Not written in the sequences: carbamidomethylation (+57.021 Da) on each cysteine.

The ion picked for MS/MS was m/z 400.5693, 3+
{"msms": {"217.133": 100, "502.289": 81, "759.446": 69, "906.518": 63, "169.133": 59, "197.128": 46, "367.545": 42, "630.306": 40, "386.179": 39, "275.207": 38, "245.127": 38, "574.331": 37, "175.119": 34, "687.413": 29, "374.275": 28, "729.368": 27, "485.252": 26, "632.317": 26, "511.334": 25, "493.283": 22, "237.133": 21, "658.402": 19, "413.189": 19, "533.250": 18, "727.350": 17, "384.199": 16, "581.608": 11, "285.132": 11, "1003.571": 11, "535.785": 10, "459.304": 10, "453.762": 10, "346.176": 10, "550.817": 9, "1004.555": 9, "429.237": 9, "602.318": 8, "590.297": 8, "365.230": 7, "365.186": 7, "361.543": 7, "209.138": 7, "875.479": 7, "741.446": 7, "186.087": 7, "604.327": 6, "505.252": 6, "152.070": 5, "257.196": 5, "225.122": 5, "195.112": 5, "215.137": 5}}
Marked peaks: [(275.207, "y2"), (374.275, "y3"), (511.334, "y4"), (658.402, "y5"), (759.446, "y6"), (906.518, "y7"), (453.762, "y7++"), (1003.571, "y8"), (502.289, "y8++"), (550.817, "y9++"), (367.545, "y9+++"), (197.128, "b2"), (257.196, "y2-H2O"), (741.446, "y6-H2O"), (493.283, "y8-H2O++"), (169.133, "a2"), (195.112, "internal-PP"), (209.138, "internal-HV-CO"), (217.133, "internal-PF-CO"), (237.133, "internal-HV"), (245.127, "internal-PF"), (285.132, "internal-FH"), (346.176, "internal-PFT"), (365.230, "internal-HVK"), (384.199, "internal-FHV"), (386.179, "internal-TFH"), (485.252, "internal-TFHV"), (533.250, "internal-FTFH"), (590.297, "internal-PPFTF"), (630.306, "internal-PFTFH"), (727.350, "internal-PPFTFH"), (729.368, "internal-PFTFHV")]
Interpretation: VPPFTFHVKK
Confidence: 0.99
Modified residues: none
Chemical formula: C60H90N14O12
Calculated monoisotopic mass: 1198.6863 Da
Error: -0.2 ppm
From protein: Caveolae-associated protein 1 (Cavin1, O54724)
Protein positions: 320-329
Observed mass: 1198.686 Da
Order not fixed by the main ion series: none

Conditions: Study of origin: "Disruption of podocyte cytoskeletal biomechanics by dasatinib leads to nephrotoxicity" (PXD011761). Species: Mus musculus. Conditions of this sample: strain: conditionally immortalized mouse podocyte line; material: differentiated podocytes (cultured cells); treatment: dasatinib; dose: 2 µM; time: 1 h treatment; extract: phosphotyrosine immunoprecipitation, in-gel trypsin digest. For digestion, trypsin was used. Spectra were acquired on Q Exactive.